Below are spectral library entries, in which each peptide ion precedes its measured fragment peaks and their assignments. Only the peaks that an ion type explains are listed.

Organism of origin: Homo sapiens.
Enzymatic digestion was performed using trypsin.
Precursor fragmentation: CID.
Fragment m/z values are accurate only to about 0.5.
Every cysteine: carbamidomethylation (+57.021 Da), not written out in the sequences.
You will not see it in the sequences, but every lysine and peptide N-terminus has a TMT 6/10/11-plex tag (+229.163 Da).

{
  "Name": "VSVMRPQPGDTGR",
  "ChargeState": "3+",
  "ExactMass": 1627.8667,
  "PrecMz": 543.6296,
  "data": [[175.1,49,"y1+"],[301.2,34,"a1+"],[329.2,58,"b1+"],[333.2,596,"y3+"],[401.7,93,"b5++"],[514.2,42,"b7++"],[515.2,83,"b3+"],[602.2,137,"y6+"],[646.3,47,"b4+"],[648.9,999,"b10++"],[650.9,93,"y12++"],[699.4,43,"b11++"],[727.9,100,"b12++"],[785.5,110,"b5-NH3+"],[827.4,103,"y8+"],[828.4,27,"y8+ 13C"]]
}
How sure: near certain

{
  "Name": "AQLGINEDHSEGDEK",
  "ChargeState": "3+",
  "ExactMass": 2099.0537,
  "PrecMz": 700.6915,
  "data": [[376.3,361,"y1+"],[505.3,842,"y2+"],[506.8,445,"y7-H2O++"],[515.8,419,"y7++"],[573.3,275,"y8++"],[595.3,220,"b9-H2O++"],[599.3,298,"b4+"],[604.4,851,"b9++"],[620.1,384,"y3+"],[638.7,446,"b10-H2O++"],[647.8,839,"b10++"],[677.2,883,"y4+"],[684.4,304,"a5+"],[685.7,428,"y10-H2O++"],[712.3,427,"b5+ or b11++"],[798.5,633,"b13++"],[806.3,738,"y5+"],[863.0,259,"b14++"],[893.3,999,"y6+"],[955.4,365,"b7+"],[1070.4,816,"b8+"],[1071.5,334,"b8+ 13C"]]
}
How sure: near certain

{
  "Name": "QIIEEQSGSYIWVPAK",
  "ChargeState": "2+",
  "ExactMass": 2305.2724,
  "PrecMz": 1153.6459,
  "data": [[376.3,125,"y1+"],[471.3,66,"b2+"],[544.3,999,"y3+"],[545.3,121,"y3+ 13C"],[584.3,83,"b3+"],[643.4,222,"y4+"],[713.3,111,"b4+"],[829.4,206,"y5+"],[830.4,43,"y5+ 13C"],[842.4,119,"b5+"],[942.5,105,"y6+ or a6+"],[970.5,118,"b6+"],[971.6,35,"b6+ 13C"],[1039.4,43,"b7-H2O+"],[1057.5,80,"b7+"],[1105.6,55,"y7+"],[1114.7,49,"b8+"],[1201.6,85,"b9+"],[1249.7,64,"y9+"],[1346.7,87,"b10-H2O+"],[1364.7,104,"b10+"],[1365.6,38,"b10+ 13C"],[1464.8,56,"y11+"],[1477.8,336,"b11+"],[1478.9,175,"b11+ 13C"],[1593.9,62,"y12+"],[1663.9,275,"b12+"],[1664.9,143,"b12+ 13C"],[1723.0,60,"y13+"],[1745.9,37,"b13-NH3+"],[1763.0,790,"b13+"],[1764.1,479,"b13+ 13C"],[1836.0,38,"y14+"]]
}
How sure: near certain

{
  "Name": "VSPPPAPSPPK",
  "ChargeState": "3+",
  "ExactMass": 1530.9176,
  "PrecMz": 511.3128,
  "data": [[378.1,939,"y5++"],[390.1,224,"b6++"],[438.6,117,"b7++"],[473.5,285,"y2+"],[482.0,215,"b8++"],[521.5,58,"b9-H2O++"],[570.6,250,"y3+"],[657.5,38,"y4+"],[736.7,44,"y5-H2O+"],[754.6,122,"y5+"],[778.6,999,"b6+"],[962.4,92,"b8+"],[963.5,34,"b8+ 13C"]]
}
How sure: near certain

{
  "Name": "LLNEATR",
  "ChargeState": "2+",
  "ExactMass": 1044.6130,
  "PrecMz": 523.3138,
  "data": [[175.1,225,"y1+"],[259.1,116,"y2-NH3+"],[315.2,187,"a1+"],[343.2,332,"b1+"],[347.2,659,"y3+"],[456.3,206,"b2+"],[514.5,999,"precursor-H2O++"],[570.3,222,"b3+"],[590.3,191,"y5+"],[699.3,893,"b4+"],[703.2,494,"y6+"],[770.3,470,"b5+"],[871.5,442,"b6+"]]
}
How sure: near certain